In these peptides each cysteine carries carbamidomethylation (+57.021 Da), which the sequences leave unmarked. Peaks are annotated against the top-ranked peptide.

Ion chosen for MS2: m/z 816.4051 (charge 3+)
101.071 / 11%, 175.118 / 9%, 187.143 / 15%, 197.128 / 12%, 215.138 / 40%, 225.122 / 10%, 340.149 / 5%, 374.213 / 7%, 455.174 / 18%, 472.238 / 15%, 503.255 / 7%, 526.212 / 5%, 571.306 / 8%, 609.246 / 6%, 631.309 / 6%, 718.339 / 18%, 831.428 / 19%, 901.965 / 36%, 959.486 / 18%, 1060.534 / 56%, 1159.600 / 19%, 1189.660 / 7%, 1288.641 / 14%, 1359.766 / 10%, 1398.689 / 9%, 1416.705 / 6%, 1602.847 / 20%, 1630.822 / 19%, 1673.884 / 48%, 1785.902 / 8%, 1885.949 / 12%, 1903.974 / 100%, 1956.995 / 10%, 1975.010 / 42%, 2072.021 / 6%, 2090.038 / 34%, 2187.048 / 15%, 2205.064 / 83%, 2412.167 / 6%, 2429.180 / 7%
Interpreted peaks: 175.118: y1, 1189.660: y10, 1359.766: y12, 1602.847: y14, 1673.884: y15, 901.965: y16(2+), 1903.974: y17, 1975.010: y18, 2090.038: y19, 2205.064: y20, 1785.902: y16-NH3, 1885.949: y17-H2O, 1956.995: y18-H2O, 2072.021: y19-H2O, 2187.048: y20-H2O, 225.122: b2-H2O, 340.149: b3-H2O, 455.174: b4-H2O, 526.212: b5-H2O, 215.138: a2
Match: ELDDATEANEGLSREVSTLKNR, probability 0.99
Modifications: none | Calculated monoisotopic mass: 2446.1936 Da | Matched intensity: 65% | Cleavages seen: 10 of 21 | Taxon: Homo sapiens | Measured neutral mass: 2446.193 Da | Order taken from the database: E1-L2, N9-E10, G11-L12, S13-N21

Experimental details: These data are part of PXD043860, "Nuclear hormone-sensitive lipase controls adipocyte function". Sample species: Homo sapiens. Digest: trypsin. Recorded on Q Exactive. Note that fragments of known charge are reported as if singly charged.